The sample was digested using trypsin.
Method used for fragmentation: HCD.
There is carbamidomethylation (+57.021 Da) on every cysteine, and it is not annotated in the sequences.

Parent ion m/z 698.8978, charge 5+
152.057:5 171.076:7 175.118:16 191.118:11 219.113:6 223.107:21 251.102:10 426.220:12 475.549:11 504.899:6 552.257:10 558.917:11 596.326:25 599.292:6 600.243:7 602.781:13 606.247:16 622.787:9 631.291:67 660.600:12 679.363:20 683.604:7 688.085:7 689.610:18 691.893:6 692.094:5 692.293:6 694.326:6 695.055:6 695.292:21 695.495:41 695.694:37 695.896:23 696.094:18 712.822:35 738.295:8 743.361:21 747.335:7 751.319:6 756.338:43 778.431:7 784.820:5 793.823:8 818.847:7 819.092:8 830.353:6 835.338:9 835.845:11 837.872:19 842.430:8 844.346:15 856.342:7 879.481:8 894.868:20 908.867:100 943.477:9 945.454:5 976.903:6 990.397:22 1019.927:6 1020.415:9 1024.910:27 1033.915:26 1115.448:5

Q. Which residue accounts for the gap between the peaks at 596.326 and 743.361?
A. The peaks are 147.035 apart, matching methionine (M) with oxidation with residue mass 147.035.

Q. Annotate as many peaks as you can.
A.
m/z 175.118: y1 +R
m/z 426.220: y3 +NH
m/z 596.326: y5 +GI
m/z 743.361: y6 +M[+15.9949]
m/z 842.430: y7 +V
m/z 943.477: y8 +T
m/z 552.257: y9(2+) +C
m/z 602.781: y10(2+) +T
m/z 631.291: y11(2+) +G
m/z 712.822: y12(2+) +Y
m/z 475.549: y12(3+)
m/z 756.338: y13(2+) +S
m/z 837.872: y14(2+) +Y
m/z 558.917: y14(3+)
m/z 219.113: b2 +AF
m/z 793.823: b12(2+)
m/z 844.346: b13(2+) +T
m/z 908.867: b14(2+) +E
m/z 606.247: b14(3+)
m/z 990.397: b15(2+) +Y
m/z 660.600: b15(3+)
m/z 1033.915: b16(2+) +S
m/z 689.610: b16(3+)
m/z 1115.448: b17(2+) +Y
m/z 679.363: y6-CH4SO
m/z 778.431: y7-CH4SO
m/z 879.481: y8-CH4SO
m/z 599.292: y11-CH4SO(2+)
m/z 747.335: y13-H2O(2+)
m/z 784.820: b12-H2O(2+)
m/z 835.338: b13-H2O(2+)
m/z 1024.910: b16-H2O(2+)
m/z 191.118: a2
m/z 695.292: precursor-H2O(5+)
m/z 695.495: precursor-NH3(5+)
m/z 223.107: internal YS-CO
m/z 251.102: internal YS
m/z 695.694: precursor-NH3(5+) M+1
m/z 695.896: precursor-NH3(5+) M+2
m/z 696.094: precursor-NH3(5+) M+3
m/z 835.845: b13-H2O(2+) M+1

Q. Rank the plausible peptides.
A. AFTCHCRRSCYSTEYSYGTCTVM[+15.9949]GINHR
Match confidence: 99%
Not ruled out: n/a

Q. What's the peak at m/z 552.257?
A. At m/z 552.257: y9(2+), corresponding to the last 9 residues (CTVMGINHR), charge 2+.